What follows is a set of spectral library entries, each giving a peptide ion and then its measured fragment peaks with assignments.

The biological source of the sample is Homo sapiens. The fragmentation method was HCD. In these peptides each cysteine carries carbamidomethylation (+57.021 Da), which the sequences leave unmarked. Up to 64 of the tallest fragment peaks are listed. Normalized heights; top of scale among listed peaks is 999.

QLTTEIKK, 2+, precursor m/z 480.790
472.28: 999 [precursor-NH3++]
129.10: 841 [y1-H2O+]
471.79: 782 [precursor-H2O++]
719.43: 600 [y6+]
136.08: 401
197.13: 396
618.39: 390 [y5+]
798.33: 357
147.11: 354 [y1+]
214.16: 303 [a2+]
275.21: 286 [y2+]
130.09: 274 [y1-NH3+]
388.29: 269 [y3+]
399.67: 263
555.28: 252 [b5-H2O+]
586.25: 251
196.15: 235
701.29: 112
462.78: 109
242.19: 109 [int IK]
538.26: 104
391.20: 104
517.34: 102 [y4+]
224.14: 100 [b2-H2O+]
409.21: 84
185.09: 82 [int TT-H2O]
314.14: 78
291.59: 69
292.97: 65
443.85: 64
431.07: 63
203.10: 61 [int TT]
129.11: 57
232.28: 50
213.09: 49
233.53: 49
259.44: 49
188.30: 44
136.07: 42
159.97: 40
Confidence: 90%

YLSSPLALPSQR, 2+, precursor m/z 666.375
881.52: 999 [y8+]
249.16: 927 [a2+]
487.26: 878 [y4+]
136.08: 745 [immonium Y]
1055.59: 677 [y10+]
671.39: 454 [y6+]
600.35: 365 [y5+]
277.16: 334 [b2+]
968.56: 193 [y9+]
784.47: 182 [y7+]
282.18: 137 [int PLA]
346.18: 126 [b3-H2O+]
470.24: 125 [y4-NH3+]
183.15: 108 [int PL-CO]
211.15: 101 [int PL]
175.12: 92 [y1+]
441.27: 86 [y8++]
1019.57: 69
364.19: 64 [b3+]
736.38: 52
415.20: 50
438.24: 49
433.21: 47 [b4-H2O+]
420.23: 45
461.25: 45
395.27: 43 [int PLAL]
390.21: 41 [y3+]
110.07: 40
254.11: 39
551.32: 37
427.23: 36
280.17: 36 [int SPL-H2O]
367.27: 36
119.05: 35
469.26: 33 [y4-H2O+]
204.14: 32
533.31: 30
369.21: 30 [int SPLA]
367.20: 29
421.21: 28
298.18: 27 [int SPL]
303.18: 27 [y2+]
157.06: 27
286.15: 26 [y2-NH3+]
201.12: 26 [int LS]
864.50: 26 [y8-NH3+]
291.17: 25
583.32: 25 [y5-NH3+]
313.15: 23 [int PSQ]
320.13: 23
359.03: 22
388.19: 22
589.31: 20
295.14: 20 [int PSQ-H2O]
696.37: 20
1037.58: 20 [y10-H2O+]
319.17: 19
120.08: 19
349.19: 19
1168.67: 19 [y11+]
330.18: 18
185.09: 17 [int SP]
245.13: 17
373.19: 17 [y3-NH3+]
Confidence: 90%

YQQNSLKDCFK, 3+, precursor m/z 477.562
136.08: 999 [immonium Y]
625.80: 424 [y10-NH3++]
561.77: 277 [y9-NH3++]
129.10: 170 [y1-H2O+]
181.10: 169
110.07: 128
147.04: 122
570.28: 116 [y9++]
634.31: 108 [y10++]
561.27: 105 [y9-H2O++]
147.11: 103 [y1+]
625.30: 95 [y10-H2O++]
697.33: 91 [y5+]
569.24: 90 [y4+]
239.09: 84
292.13: 74 [b2+]
780.39: 68
617.28: 68
617.80: 63
454.21: 63 [y3+]
187.14: 59
130.09: 58 [y1-NH3+]
644.28: 54
520.59: 53
120.08: 50 [immonium F]
471.89: 50 [precursor-NH3+++]
506.25: 50 [y8++]
566.61: 49
119.05: 47
616.79: 47
101.07: 44 [immonium Q]
370.12: 44
295.10: 42
275.10: 42 [b2-NH3+]
897.45: 41 [y7+]
566.28: 41
1011.50: 38 [y8+]
718.40: 36
674.35: 36
564.28: 32
530.30: 31
810.42: 31 [y6+]
167.06: 31
251.15: 30
552.76: 30
395.71: 30
790.40: 29
898.45: 28
424.96: 28
209.14: 28
466.21: 28
345.21: 27
352.20: 27
693.35: 27
225.04: 27
248.16: 26
441.17: 26
369.12: 26
538.77: 25
371.17: 25
817.46: 24
425.21: 24
589.29: 24
635.30: 24
Confidence: 99%

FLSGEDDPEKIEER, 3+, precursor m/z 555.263
120.08: 999 [immonium F]
129.10: 526
233.16: 519 [a2+]
702.32: 403 [y12++]
175.12: 247 [y1+]
147.11: 226
900.48: 196 [y7+]
199.18: 174
100.11: 173
450.74: 172 [y7++]
136.08: 162
110.07: 156
102.06: 144 [immonium E]
130.09: 139
283.14: 137
416.30: 133
261.16: 129 [b2+]
304.16: 126 [y2+]
743.44: 114
499.29: 106
101.07: 104
143.12: 97
716.41: 91
201.12: 91 [int LS]
645.26: 81
433.20: 76 [y3+]
546.29: 76 [y4+]
173.13: 73 [int LS-CO]
658.80: 71 [y11++]
720.37: 71
829.50: 71
725.38: 69
435.77: 69
171.11: 64
674.38: 63 [y5+]
547.80: 60
155.08: 59
288.20: 59
707.34: 58
176.09: 57
158.09: 52 [y1-NH3+]
759.36: 51
565.77: 51 [y9++]
553.22: 51
491.26: 51
507.79: 51
696.33: 50
1014.58: 49
145.06: 49 [int SG]
157.13: 48
726.39: 48
260.20: 47
183.11: 47 [int LS-H2O]
508.26: 46 [y8++]
489.22: 45
274.10: 44 [int SGE]
494.28: 44
647.29: 43
133.04: 43
504.16: 42
112.09: 41 [immonium R-NH3]
393.19: 41
200.14: 40
187.07: 40 [int GE]
Confidence: 99%

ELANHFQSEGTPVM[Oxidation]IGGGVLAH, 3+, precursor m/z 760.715
610.34: 999 [y7+]
533.79: 727 [y11++]
870.46: 592 [y9+]
471.21: 579
156.08: 565 [y1+]
723.42: 519 [y8+]
344.17: 496 [int PVM[Oxidation]]
1196.54: 463 [b11-H2O+]
1214.56: 444 [b11+]
136.08: 395
219.10: 328
227.12: 297 [y2+]
1066.58: 294 [y11+]
169.13: 283 [int PV-CO]
197.13: 236 [int PV]
340.20: 221 [y3+]
253.12: 217
840.40: 208 [b7+]
376.15: 199
806.46: 197 [y9-CH4SO+]
233.13: 190 [int M[Oxidation]I-CO]
475.22: 189
1056.48: 185 [b9+]
1052.48: 182
712.35: 182 [b6+]
1113.51: 176 [b10+]
633.31: 172
382.17: 170
501.79: 164 [y11-CH4SO++]
553.32: 162 [y6+]
1170.53: 160
770.35: 159 [b14-H2O++]
110.07: 157 [immonium H]
578.26: 151
1179.53: 149
455.27: 147
1038.47: 145 [b9-H2O+]
647.30: 141 [b12-H2O++]
560.25: 133
120.08: 128 [immonium F]
696.84: 126 [b13-H2O++]
1002.58: 126 [y11-CH4SO+]
1178.55: 124
927.43: 122 [b8+]
953.42: 117
457.25: 114 [int PVM[Oxidation]I]
822.39: 113 [b7-H2O+]
215.14: 108 [a2+]
647.81: 107
694.33: 105 [b6-H2O+]
909.43: 104 [b8-H2O+]
397.19: 103
624.30: 103
470.21: 102
261.13: 101 [int M[Oxidation]I]
945.43: 101
638.30: 100
1034.47: 100
969.53: 99 [y10+]
727.38: 99
656.31: 95 [b12++]
565.28: 93 [b5+]
693.32: 92
598.77: 88 [b11-H2O++]
Confidence: 99%